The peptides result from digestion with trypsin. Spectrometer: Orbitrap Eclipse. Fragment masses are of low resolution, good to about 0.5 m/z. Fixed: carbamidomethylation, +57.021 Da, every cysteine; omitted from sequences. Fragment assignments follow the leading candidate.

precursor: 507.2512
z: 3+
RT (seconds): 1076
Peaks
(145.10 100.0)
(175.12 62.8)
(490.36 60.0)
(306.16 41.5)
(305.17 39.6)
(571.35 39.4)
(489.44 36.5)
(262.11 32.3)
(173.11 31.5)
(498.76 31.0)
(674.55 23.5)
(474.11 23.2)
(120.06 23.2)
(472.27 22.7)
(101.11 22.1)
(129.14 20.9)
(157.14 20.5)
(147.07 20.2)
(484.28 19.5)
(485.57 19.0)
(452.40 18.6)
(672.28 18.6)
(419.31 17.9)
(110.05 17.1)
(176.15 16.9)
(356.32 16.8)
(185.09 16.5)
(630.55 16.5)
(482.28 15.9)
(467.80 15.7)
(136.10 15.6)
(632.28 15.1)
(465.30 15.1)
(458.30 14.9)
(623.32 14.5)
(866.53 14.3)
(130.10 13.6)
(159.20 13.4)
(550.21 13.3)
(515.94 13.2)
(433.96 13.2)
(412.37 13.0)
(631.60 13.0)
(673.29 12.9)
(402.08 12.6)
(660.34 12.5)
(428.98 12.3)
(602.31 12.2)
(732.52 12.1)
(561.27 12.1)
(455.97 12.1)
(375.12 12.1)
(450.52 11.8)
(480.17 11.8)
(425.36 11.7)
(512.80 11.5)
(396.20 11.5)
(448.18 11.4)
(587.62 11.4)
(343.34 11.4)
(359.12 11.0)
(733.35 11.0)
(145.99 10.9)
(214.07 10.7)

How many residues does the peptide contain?
15 amino acid residues.

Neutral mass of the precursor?
Subtract 1.00728 from the m/z and multiply the result by 3: 1518.732 Da.

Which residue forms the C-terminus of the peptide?
K (lysine).

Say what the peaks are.
m/z 110.05: immonium H
m/z 136.10: immonium Y
m/z 145.10: a_2
m/z 147.07: y_1
m/z 173.11: b_2
m/z 262.11: y_2
m/z 356.32: b_8++
m/z 375.12: y_3
m/z 433.96: y_8++
m/z 571.35: y_5
m/z 674.55: y_13++
m/z 866.53: y_8

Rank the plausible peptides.
* TASSGSYGTHPVLDK (near certain)

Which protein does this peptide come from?
Uncharacterized protein (TGME49_284620, S8FB83), residues 844 to 858.

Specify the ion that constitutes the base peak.
The peak at m/z 145.10 belongs to a_2, i.e. the first 2 residues (TA), charge 1+, minus CO.

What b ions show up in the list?
b2 and b8.

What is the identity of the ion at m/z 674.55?
m/z 674.55 is identified as y_13++, representing the last 13 residues (SSGSYGTHPVLDK), charge 2+.